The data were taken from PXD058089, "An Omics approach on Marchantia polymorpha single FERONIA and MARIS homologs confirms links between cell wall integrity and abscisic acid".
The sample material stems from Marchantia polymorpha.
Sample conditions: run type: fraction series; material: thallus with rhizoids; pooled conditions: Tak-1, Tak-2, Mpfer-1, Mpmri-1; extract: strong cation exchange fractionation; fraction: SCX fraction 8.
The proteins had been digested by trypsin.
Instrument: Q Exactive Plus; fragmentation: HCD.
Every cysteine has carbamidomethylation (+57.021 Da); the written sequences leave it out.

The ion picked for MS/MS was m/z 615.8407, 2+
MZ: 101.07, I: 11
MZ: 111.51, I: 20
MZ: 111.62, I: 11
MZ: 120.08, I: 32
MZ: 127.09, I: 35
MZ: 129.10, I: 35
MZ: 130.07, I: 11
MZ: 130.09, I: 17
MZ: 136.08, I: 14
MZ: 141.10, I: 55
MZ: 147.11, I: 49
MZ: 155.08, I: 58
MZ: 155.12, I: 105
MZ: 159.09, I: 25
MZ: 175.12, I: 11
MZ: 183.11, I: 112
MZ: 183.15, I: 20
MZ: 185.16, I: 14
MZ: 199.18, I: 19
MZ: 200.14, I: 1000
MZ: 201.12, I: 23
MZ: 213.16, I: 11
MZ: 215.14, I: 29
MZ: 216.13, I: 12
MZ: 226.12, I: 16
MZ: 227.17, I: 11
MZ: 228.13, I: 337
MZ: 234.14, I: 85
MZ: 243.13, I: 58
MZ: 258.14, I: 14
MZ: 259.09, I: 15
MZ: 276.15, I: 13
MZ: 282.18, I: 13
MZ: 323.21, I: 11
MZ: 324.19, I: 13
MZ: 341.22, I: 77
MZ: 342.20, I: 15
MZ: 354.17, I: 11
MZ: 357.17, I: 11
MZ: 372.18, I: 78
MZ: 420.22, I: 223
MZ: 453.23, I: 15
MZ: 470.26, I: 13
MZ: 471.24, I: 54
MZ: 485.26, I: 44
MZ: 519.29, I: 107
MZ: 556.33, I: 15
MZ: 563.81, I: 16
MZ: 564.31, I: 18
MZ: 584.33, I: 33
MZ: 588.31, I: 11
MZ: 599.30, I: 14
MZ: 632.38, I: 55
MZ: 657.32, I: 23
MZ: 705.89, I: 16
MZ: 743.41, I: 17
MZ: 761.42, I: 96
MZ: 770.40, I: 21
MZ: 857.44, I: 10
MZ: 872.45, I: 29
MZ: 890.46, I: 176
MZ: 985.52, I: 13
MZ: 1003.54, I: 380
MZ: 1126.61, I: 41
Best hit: NILEEIVWSK (confidence 99%)
Molecular formula: C57H91N13O17
Mass error: +1.0 ppm
Explained intensity: 80%
Cleavages seen: 8 of 9
Assigned peaks: 129.10 y1-H2O, 130.09 y1-NH3, 147.11 y1, 159.09 immonium W, 185.16 internal-IV-CO, 199.18 internal-IL-CO, 200.14 a2, 213.16 internal-IV, 215.14 internal-LE-CO, 216.13 y2-H2O, 227.17 internal-IL, 228.13 b2, 234.14 y2, 243.13 internal-LE, 259.09 internal-EE, 323.21 b3-H2O, 324.19 b3-NH3, 341.22 b3, 342.20 internal-EIV, 354.17 internal-LEE-H2O, 372.18 internal-LEE, 420.22 y3, 453.23 b4-NH3, 470.26 b4, 471.24 internal-EEIV, 485.26 internal-ILEE, 519.29 y4, 599.30 b5, 632.38 y5, 743.41 y6-H2O, 761.42 y6, 872.45 y7-H2O, 890.46 y7, 985.52 y8-H2O, 1003.54 y8